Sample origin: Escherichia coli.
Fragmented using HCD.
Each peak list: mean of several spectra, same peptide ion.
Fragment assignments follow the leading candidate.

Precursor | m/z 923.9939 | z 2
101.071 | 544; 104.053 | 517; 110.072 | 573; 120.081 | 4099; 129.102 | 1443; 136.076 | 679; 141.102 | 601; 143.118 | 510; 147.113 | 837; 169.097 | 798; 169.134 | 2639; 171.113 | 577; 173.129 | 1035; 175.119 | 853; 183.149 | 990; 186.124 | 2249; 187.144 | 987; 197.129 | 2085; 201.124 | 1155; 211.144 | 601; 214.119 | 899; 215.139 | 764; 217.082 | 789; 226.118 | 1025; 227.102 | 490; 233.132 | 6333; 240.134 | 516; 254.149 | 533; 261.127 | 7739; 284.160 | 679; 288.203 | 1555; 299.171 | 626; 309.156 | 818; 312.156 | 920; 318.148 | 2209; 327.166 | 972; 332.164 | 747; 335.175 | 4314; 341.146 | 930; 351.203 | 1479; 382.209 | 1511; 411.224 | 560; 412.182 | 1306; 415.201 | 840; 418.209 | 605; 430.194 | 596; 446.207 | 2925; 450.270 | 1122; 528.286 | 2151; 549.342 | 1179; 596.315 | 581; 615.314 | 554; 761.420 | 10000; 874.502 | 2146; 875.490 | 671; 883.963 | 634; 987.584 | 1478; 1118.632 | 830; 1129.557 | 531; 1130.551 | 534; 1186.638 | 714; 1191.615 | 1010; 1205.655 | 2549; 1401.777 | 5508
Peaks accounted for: 147.113 [y1], 351.203 [y3], 450.270 [y4], 549.342 [y5], 761.420 [y7], 874.502 [y8], 987.584 [y9], 1118.632 [y10], 1205.655 [y11], 1401.777 [y13], 261.127 [b2], 318.148 [b3], 446.207 [b4], 129.102 [y1-H2O], 197.129 [b2-CH4SO], 254.149 [b3-CH4SO], 382.209 [b4-CH4SO], 233.132 [a2], 418.209 [a4], 143.118 [internal LG-CO], 171.113 [internal LG], 183.149 [internal IP-CO], 211.144 [internal IP], 226.118 [internal QP], 284.160 [internal PVS], 299.171 [internal LGQ], 312.156 [internal PDV], 332.164 [internal SML], 411.224 [internal PDVV], 415.201 [internal PVSM], 528.286 [internal PVSML], 615.314 [internal PDVVGF], 101.071 [immonium Q], 104.053 [immonium M], 120.081 [immonium F]
Putative peptide: M(+15.99)LGQPVSMLIPDVVGFK
How sure: 99%
Modified residues: oxidation on M1
Molecular formula: C84H139N19O23S2
Monoisotopic mass: 1845.9733 Da
Explained intensity: 69%
Backbone bonds with an ion: 12 of 16
Protein match: Aconitate hydratase A (acnA, P25516)
Organism: Escherichia coli
Residues whose order the peaks leave open: M1-L2, P5-V6, P11-D12, G15-F16